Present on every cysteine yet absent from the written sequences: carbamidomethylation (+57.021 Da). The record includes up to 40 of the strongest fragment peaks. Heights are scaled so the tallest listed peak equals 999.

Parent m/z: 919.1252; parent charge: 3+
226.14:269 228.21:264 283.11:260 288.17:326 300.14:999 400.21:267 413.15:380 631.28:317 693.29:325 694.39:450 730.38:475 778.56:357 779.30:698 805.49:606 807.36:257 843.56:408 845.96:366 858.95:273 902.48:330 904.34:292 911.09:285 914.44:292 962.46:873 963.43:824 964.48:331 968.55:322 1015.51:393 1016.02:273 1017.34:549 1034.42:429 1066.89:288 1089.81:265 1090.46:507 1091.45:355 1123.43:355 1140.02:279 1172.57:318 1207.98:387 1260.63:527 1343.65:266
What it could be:
  NGQIVIGATYTETM(+15.99)GLKPGDEFEIR (good)
Chemical formula: C120H191N31O41S
Share of listed intensity explained: 32%
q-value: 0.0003
Taxon: Trichodesmium erythraeum
Identified fragments: 283.11 [b3-NH3 or y4²⁺], 288.17 [y2], 300.14 [b3], 400.21 [y3-NH3], 413.15 [b4], 693.29 [y5], 962.46 [y8], 1090.46 [y9], 1091.45 [y9 M+1], 1172.57 [y21²⁺], 1260.63 [y11]

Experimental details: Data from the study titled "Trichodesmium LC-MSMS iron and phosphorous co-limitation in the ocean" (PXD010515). Taxonomy: Trichodesmium erythraeum IMS101. The sample: strain: IMS101. Peptides were produced with trypsin as the protease. Note that the instrument was Orbitrap Fusion. Fragment m/z values are accurate only to about 0.5.